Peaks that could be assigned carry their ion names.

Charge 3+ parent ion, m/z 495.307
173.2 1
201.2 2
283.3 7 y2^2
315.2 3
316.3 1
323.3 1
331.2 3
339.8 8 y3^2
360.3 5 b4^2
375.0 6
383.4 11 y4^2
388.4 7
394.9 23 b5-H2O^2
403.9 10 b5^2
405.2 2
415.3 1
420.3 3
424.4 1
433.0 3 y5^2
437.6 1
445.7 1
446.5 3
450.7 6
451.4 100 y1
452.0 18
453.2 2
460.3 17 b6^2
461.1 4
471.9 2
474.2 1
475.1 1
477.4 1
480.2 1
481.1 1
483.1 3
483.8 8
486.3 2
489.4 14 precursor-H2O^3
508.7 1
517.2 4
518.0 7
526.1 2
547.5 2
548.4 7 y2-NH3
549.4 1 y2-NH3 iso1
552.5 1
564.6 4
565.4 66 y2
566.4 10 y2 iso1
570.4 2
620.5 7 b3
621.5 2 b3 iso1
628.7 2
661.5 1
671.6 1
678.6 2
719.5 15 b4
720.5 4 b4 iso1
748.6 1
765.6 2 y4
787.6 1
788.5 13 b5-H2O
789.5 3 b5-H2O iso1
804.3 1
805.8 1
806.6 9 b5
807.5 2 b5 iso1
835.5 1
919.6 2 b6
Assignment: [+304.2071]-ESVVSINK[+304.2071]
Assignment confidence: 99%
Modified residues: a TMTpro tag on the N-terminus and a TMTpro tag on K8
Formula: C53[13C]14H116N12[15N]4O20
Bonds covered: 5 of 7
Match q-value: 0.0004
From protein: Tyrosine-protein kinase JAK1 (JAK1, P23458)
Observed mass: 1482.899 Da

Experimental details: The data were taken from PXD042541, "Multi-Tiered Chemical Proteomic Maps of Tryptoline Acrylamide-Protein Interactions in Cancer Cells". The biological source of the sample is Homo sapiens. The study maps protein targets of stereochemically defined, alkyne-tagged tryptoline acrylamide electrophiles (stereoprobes) in human cancer cells. It combines protein-directed and cysteine-directed activity-based protein profiling of compound-treated cells. Each run appears to combine several compound treatments in one multiplexed sample. Sample details: strain: Ramos; material: cells. The protease here was trypsin. Fragmentation mode: CID. Fragment m/z values are accurate only to about 0.5.